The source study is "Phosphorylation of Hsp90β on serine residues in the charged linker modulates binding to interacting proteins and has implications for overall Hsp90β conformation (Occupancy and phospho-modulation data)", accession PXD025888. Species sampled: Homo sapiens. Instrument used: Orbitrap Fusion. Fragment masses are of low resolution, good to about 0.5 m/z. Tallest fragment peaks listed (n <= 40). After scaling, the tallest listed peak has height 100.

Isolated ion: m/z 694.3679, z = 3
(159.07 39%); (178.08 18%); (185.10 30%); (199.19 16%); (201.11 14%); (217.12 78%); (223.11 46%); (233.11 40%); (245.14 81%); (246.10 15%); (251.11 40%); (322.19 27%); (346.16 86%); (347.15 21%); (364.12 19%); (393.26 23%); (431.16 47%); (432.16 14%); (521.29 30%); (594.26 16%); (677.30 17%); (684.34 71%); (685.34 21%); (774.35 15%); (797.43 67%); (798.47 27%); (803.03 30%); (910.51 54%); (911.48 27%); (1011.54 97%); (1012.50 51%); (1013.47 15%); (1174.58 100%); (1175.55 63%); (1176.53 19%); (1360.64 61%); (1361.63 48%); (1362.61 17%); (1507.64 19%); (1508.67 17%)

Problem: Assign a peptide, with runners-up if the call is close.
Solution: YSLLPFWYTLLYQAHR[Label:13C(6)15N(4)]
Conf.: 0.99
Other possibilities: none close

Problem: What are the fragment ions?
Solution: y1 (185.10), y2 (322.19), y3 (393.26), y4 (521.29), y5 (684.34), y6 (797.43), y7 (910.51), y8 (1011.54), y9 (1174.58), y10 (1360.64), y11 (1507.64), y12++ (803.03), b2 (251.11), b3 (364.12), b2-H2O (233.11), b3-H2O (346.16), a2 (223.11), imm(W) (159.07), y5 iso1 (685.34), y6 iso1 (798.47), y7 iso1 (911.48), y8 iso1 (1012.50), y9 iso1 (1175.55), y10 iso1 (1361.63), y11 iso1 (1508.67)

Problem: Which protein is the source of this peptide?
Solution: Neutral alpha-glucosidase AB (GANAB, Q14697), residues 705 to 720.

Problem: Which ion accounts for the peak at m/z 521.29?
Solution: m/z 521.29 = y4; the last 4 residues (QAHR), charge 1+.